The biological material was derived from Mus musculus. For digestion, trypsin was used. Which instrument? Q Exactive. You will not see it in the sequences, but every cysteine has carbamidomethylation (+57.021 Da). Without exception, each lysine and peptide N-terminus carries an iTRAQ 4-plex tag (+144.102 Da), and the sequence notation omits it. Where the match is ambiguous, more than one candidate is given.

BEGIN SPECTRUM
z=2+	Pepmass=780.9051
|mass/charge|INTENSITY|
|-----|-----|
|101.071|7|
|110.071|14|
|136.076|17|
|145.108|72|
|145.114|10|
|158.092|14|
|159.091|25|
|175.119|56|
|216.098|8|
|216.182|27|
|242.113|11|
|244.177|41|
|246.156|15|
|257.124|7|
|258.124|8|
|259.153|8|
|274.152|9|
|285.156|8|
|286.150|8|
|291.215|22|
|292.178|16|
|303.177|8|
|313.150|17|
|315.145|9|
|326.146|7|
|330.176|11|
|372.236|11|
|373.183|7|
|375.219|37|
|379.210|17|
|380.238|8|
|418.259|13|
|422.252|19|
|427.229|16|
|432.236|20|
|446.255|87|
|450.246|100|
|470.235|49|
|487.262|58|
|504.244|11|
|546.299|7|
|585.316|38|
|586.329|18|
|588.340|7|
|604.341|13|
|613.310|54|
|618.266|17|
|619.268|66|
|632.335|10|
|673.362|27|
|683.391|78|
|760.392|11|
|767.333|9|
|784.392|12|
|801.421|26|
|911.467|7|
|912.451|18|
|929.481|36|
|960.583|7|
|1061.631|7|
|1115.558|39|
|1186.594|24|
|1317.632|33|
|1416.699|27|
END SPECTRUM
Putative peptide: VMAWQQSVPSGAR
Probability correct: 0.99
Elemental formula: C65[13C]3H109N20[15N]O19S | Precursor error: -2.8 ppm | Matched intensity: 58% | Protein match: Ciliogenesis-associated TTC17-interacting protein (Catip, B9EKE5) | Protein positions: 170-182 | Organism: Mus musculus | Neutral mass: 1559.796 Da
Labelled peaks: 101.071 = immonium Q, 145.108 = cleaved tag, 158.092 = y1-NH3, 159.091 = immonium W, 175.119 = y1, 216.098 = int. QS, 216.182 = a1, 242.113 = int. PSG, 244.177 = b1, 246.156 = y2, 257.124 = int. QQ, 258.124 = int. AW, 285.156 = y6-NH3²⁺, 286.150 = y3-NH3, 303.177 = y3, 313.150 = int. PSGA, 315.145 = int. WQ, 373.183 = y4-NH3, 375.219 = b2, 418.259 = a3, 446.255 = b3, 470.235 = y5-NH3, 487.262 = y5, 586.329 = y6, 604.341 = a4, 632.335 = b4, 673.362 = y7, 760.392 = b5, 784.392 = y8-NH3, 801.421 = y8, 911.467 = y9-H2O, 912.451 = y9-NH3, 929.481 = y9, 1115.558 = y10, 1186.594 = y11, 1317.632 = y12